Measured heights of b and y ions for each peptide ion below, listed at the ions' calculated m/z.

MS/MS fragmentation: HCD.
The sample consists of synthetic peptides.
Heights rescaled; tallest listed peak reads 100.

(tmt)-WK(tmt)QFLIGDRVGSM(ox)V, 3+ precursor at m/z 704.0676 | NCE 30
118.09 Th / 2 "y1",
265.12 Th / 8 "y2",
387.26 Th / 21 "b2^2",
409.18 Th / 4 "y4",
416.25 Th / 9 "b1",
451.29 Th / 34 "b3^2",
524.82 Th / 66 "b4^2",
581.36 Th / 100 "b5^2",
637.90 Th / 68 "b6^2",
664.34 Th / 25 "y6",
666.42 Th / 9 "b7^2",
723.93 Th / 60 "b8^2",
801.98 Th / 4 "b9^2",
836.39 Th / 23 "y8",
847.98 Th / 11 "y13^2",
949.48 Th / 19 "y9",
1062.56 Th / 9 "y10",
1209.63 Th / 4 "y11"

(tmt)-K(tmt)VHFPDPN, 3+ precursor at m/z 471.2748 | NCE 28
133.06 Th / 3 "y1",
230.11 Th / 45 "y2",
343.75 Th / 1 "b2^2",
345.14 Th / 2 "y3",
412.28 Th / 26 "b3^2",
442.19 Th / 3 "y4",
485.82 Th / 39 "b4^2",
534.34 Th / 2 "b5^2",
589.26 Th / 1 "y5",
591.86 Th / 100 "b6^2",
640.38 Th / 1 "b7^2"

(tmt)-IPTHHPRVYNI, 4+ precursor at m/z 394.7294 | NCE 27
132.10 Th / 6 "y1",
339.71 Th / 7 "b4^2",
343.25 Th / 15 "b1",
356.88 Th / 8 "b7^3",
389.90 Th / 4 "b8^3",
408.24 Th / 18 "b5^2",
444.26 Th / 18 "b9^3",
482.27 Th / 100 "b10^3",
534.82 Th / 1 "b7^2",
541.35 Th / 12 "b3",
584.35 Th / 4 "b8^2",
665.88 Th / 13 "b9^2",
678.41 Th / 36 "b4"

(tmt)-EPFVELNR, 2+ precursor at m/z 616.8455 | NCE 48
175.12 Th / 100 "y1",
289.16 Th / 14 "y2",
359.21 Th / 95 "b1",
402.25 Th / 29 "y3",
456.27 Th / 28 "b2",
531.29 Th / 6 "y4",
603.33 Th / 46 "b3",
630.36 Th / 6 "y5",
702.40 Th / 16 "b4",
777.43 Th / 5 "y6",
831.45 Th / 8 "b5",
874.48 Th / 17 "y7"